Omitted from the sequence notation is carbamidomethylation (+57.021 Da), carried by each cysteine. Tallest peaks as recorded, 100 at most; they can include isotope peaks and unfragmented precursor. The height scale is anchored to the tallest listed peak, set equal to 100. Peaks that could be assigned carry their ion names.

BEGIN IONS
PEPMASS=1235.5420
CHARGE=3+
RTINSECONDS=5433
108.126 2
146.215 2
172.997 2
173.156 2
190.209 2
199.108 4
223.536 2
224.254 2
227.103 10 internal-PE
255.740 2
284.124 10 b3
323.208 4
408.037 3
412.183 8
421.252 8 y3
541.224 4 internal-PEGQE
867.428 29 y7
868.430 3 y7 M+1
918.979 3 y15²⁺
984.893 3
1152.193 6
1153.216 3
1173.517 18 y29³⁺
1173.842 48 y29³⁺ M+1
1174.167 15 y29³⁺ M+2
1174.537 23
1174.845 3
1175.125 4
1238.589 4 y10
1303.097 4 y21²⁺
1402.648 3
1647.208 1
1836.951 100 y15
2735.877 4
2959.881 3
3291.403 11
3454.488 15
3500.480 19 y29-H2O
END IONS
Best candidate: DAPEGQEEEDEEM[Oxidation]SFEPPKIYEEIPSFDFVR
How sure: 0.60

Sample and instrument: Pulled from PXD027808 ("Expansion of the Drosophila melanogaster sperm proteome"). This one is from Drosophila melanogaster. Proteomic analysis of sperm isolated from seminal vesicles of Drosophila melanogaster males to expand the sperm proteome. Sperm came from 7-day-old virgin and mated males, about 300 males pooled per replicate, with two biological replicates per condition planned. Sample conditions: strain: w1118; material: sperm from seminal vesicles; time: 7 days old; medium: cornmeal medium. The protein sample was treated with trypsin for digestion. Measured on Q Exactive.